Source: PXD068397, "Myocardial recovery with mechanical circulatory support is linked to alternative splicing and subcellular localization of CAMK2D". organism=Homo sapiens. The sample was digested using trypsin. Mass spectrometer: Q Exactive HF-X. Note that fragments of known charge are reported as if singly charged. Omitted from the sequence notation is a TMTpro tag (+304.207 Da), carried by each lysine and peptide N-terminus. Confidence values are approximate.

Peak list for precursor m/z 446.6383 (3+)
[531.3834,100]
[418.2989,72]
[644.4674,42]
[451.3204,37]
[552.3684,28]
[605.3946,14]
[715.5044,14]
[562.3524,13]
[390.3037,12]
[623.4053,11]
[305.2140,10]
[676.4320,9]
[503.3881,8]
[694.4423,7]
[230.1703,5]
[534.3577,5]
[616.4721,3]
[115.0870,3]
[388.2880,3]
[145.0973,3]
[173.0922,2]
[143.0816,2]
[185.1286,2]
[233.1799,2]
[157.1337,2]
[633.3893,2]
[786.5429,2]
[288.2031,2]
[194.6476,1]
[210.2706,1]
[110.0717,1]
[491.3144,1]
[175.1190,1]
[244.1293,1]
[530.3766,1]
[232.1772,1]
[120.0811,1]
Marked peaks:
m/z 451.3204: y1
m/z 552.3684: y2
m/z 623.4053: y3
m/z 694.4423: y4
m/z 418.2989: b1
m/z 531.3834: b2
m/z 644.4674: b3
m/z 715.5044: b4
m/z 786.5429: b5
m/z 534.3577: y2-18
m/z 605.3946: y3-18
m/z 676.4320: y4-18
m/z 390.3037: a1
m/z 503.3881: a2
m/z 616.4721: a3
m/z 115.0870: AA-28 internal
m/z 143.0816: AA internal
m/z 145.0973: AT-28 internal
m/z 157.1337: IA-28 internal
m/z 173.0922: AT internal
m/z 185.1286: IA internal
m/z 244.1293: AAT internal
m/z 305.2140: cleaved tag
Interpretation: LIIAATK (confidence 0.99)
PTMs: only the fixed ones
Chemical formula: C50[13C]14H114N10[15N]4O15
Precursor error: -0.6 ppm
Explained intensity: 92%
Cleavages seen: 6 of 6
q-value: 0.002
From protein: Titin (TTN, Q8WZ42)
Position in protein: 2676-2682
Species: Homo sapiens